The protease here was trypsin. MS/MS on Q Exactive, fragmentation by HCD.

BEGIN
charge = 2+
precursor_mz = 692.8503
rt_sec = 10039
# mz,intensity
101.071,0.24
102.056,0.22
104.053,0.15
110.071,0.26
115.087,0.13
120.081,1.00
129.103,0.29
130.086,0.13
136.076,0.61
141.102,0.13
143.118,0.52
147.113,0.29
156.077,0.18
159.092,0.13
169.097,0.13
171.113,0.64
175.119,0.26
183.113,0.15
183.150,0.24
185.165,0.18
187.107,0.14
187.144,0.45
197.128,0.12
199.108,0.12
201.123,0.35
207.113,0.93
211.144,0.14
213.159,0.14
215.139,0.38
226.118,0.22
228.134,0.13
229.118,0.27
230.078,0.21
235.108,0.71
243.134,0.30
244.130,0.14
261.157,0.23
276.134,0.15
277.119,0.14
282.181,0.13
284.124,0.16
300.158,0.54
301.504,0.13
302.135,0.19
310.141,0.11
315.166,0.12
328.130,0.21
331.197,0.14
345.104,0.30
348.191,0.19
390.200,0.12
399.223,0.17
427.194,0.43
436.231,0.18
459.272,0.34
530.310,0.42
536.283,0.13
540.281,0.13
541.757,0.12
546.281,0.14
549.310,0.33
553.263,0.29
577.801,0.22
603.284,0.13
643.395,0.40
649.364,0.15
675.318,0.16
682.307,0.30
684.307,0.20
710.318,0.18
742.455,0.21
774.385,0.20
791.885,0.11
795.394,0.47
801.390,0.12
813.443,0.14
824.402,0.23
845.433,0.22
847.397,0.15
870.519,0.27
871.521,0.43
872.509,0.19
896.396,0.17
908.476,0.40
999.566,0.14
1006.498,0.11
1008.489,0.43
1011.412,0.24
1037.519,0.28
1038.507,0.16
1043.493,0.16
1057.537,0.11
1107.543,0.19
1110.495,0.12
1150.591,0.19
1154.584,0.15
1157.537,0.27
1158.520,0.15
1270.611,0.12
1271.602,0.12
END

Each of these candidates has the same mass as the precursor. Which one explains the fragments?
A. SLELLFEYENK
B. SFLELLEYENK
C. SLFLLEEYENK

Answer: B

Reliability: 0.99
Peak assignments: 102.06 imm(E); 120.08 imm(F); 129.10 y1-H2O; 130.09 y1-NH3; 136.08 imm(Y); 147.11 y1; 207.11 a2; 235.11 b2; 244.13 y2-NH3; 261.16 y2; 348.19 b3; 390.20 y3; 553.26 y4; 682.31 y5; 795.39 y6; 908.48 y7; 1037.52 y8; 1150.59 y9